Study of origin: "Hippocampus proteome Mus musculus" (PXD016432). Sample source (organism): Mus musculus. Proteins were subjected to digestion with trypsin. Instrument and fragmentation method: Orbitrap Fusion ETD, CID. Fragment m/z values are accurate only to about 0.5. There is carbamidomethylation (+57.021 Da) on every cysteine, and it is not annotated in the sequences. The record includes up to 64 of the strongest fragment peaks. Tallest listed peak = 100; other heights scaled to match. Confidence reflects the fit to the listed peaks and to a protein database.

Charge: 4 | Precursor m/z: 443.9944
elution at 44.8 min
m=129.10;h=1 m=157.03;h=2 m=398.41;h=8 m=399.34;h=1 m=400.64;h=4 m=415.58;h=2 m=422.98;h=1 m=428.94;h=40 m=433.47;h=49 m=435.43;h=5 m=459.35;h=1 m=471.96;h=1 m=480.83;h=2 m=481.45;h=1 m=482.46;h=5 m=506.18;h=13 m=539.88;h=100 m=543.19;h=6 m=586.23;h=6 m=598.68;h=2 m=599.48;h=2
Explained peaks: 398.41 is y6^2 | 506.18 is y13^3 | 539.88 is y14^3 | 480.83 is b9-H2O^2
ID: [Carbamyl]-ITAAEALKHPWISHR
Match probability: 0.80
Neutral mass: 1771.948 Da